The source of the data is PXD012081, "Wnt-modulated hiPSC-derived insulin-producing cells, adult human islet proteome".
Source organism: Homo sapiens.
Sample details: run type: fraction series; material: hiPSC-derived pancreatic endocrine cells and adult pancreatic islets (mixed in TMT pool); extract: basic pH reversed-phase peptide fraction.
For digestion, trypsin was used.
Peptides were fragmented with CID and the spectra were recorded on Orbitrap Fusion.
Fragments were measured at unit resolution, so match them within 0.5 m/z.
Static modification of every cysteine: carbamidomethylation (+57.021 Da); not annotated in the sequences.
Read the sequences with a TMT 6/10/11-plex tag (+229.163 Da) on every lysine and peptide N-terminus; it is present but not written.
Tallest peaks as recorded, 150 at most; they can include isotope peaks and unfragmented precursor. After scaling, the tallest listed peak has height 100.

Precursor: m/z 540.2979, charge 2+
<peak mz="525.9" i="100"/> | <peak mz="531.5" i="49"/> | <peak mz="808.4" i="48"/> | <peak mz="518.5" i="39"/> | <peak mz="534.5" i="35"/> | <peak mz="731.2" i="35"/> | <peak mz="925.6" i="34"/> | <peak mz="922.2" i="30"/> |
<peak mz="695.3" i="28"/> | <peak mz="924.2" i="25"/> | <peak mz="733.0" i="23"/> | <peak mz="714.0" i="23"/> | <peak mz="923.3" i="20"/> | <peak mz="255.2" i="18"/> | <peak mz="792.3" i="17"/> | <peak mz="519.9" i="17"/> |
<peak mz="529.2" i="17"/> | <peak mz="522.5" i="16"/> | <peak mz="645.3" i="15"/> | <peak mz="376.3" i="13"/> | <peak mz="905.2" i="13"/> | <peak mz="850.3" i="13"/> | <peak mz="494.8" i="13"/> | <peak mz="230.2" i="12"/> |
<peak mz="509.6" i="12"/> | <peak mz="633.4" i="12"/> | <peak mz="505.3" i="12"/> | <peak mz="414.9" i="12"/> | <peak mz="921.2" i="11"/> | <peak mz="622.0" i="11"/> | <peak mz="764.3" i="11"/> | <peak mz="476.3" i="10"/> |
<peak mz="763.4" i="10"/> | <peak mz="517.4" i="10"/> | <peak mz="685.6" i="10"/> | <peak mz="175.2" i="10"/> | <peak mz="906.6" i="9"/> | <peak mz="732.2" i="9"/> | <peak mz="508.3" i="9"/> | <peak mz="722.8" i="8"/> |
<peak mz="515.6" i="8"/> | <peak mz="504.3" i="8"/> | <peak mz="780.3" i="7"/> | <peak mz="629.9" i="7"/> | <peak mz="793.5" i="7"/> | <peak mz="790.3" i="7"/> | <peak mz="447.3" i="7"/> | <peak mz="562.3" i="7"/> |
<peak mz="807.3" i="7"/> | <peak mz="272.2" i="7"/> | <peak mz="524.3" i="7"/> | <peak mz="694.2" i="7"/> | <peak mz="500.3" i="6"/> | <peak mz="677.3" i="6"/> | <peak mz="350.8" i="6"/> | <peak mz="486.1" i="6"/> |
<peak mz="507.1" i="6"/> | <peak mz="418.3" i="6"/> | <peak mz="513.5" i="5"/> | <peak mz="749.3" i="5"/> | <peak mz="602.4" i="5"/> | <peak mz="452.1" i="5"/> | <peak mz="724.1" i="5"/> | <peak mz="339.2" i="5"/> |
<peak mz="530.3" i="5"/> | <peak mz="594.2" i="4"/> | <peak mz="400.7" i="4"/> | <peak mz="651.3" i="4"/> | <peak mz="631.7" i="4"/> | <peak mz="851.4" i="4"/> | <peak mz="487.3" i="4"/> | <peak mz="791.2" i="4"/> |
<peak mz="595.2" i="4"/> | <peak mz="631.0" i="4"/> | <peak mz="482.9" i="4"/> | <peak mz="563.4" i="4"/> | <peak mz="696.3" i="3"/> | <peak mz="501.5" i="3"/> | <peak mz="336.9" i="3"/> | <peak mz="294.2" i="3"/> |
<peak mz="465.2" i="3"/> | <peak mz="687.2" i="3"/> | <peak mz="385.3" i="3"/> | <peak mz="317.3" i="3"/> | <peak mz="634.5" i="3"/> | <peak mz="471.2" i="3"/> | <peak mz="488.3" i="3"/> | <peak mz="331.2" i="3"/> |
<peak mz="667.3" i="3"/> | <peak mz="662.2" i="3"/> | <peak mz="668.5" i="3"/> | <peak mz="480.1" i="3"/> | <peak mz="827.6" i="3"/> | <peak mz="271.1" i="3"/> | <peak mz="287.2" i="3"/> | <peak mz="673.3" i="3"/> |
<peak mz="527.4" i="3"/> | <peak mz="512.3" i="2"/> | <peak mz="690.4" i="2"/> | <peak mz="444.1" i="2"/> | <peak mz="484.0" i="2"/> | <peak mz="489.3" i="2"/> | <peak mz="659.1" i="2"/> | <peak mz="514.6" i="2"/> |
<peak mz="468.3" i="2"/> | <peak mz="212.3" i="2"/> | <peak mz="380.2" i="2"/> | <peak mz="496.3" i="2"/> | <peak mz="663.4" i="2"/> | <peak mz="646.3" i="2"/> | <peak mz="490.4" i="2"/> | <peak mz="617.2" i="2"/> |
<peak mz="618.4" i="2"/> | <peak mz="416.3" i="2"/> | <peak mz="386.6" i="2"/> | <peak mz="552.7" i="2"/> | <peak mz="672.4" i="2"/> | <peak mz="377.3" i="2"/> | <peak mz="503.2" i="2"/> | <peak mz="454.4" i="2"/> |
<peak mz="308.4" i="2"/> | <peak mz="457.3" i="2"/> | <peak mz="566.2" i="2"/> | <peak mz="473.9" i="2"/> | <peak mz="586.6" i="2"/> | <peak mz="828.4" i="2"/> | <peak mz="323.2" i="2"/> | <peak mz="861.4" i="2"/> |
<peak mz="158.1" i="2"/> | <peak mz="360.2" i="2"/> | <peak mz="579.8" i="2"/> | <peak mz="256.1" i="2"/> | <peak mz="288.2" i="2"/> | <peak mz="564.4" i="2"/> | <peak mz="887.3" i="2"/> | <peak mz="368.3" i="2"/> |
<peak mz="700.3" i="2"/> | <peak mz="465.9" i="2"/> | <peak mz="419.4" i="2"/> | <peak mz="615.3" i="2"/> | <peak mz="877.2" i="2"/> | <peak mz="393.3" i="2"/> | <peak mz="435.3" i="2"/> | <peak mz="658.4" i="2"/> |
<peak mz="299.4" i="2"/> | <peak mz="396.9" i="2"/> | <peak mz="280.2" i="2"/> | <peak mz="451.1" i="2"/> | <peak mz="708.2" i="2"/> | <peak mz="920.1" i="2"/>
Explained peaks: 175.2 [y1 +R]; 272.2 [y2 +P]; 385.3 [y3 +L]; 633.4 [y5 +FT]; 287.2 [b1 +G]; 447.3 [b2 +C]; 594.2 [b3 +F]; 695.3 [b4 +T]; 808.4 [b5 +L]; 255.2 [y2-17]; 468.3 [y4-18]; 677.3 [b4-18]; 531.5 [prec-18^2]; 634.5 [y5 13C]; 696.3 [b4 13C]
Top candidate: GCFTLPR
Confidence: very strong, 99%
Backbone bonds with an ion: 6 of 6 | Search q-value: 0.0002 | Organism: Homo sapiens | Observed mass: 1078.581 Da